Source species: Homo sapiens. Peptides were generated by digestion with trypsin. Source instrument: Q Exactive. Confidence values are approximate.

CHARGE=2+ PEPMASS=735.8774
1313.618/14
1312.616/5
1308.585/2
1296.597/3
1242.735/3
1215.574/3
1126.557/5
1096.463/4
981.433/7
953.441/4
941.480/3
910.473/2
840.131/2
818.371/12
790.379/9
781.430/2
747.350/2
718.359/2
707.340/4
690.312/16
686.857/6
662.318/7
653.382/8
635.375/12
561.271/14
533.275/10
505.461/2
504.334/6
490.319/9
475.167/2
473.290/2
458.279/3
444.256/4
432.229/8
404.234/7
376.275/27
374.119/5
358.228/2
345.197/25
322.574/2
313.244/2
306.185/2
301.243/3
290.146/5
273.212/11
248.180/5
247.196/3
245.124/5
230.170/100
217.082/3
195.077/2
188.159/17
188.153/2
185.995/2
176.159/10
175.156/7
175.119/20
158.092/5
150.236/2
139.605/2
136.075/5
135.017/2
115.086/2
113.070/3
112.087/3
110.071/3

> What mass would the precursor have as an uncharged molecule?
1469.740 Da. Working: subtract the proton mass 1.00728 from the m/z, then multiply by 2.

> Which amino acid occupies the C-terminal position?
Lysine, i.e. K.

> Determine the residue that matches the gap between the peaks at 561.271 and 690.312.
The match is glutamate (E): gap 129.041, residue mass 129.043.

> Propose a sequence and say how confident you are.
(+229.16)-N(+0.98)SEEQYNK(+229.16) (99%)

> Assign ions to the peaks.
136.075	Imm-Y
230.170	intact tag
345.197	b1
376.275	y1
404.234	a2
432.229	b2
473.290	y2-17
490.319	y2
533.275	a3
561.271	b3
635.375	y3-18
653.382	y3
662.318	a4
690.312	b4
790.379	a5
818.371	b5
910.473	y5
953.441	a6
981.433	b6
1126.557	y7

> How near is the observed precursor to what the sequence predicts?
The theoretical value, m/z 735.8775, yields a relative error of -0.1 ppm.

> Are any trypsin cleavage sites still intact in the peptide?
Zero.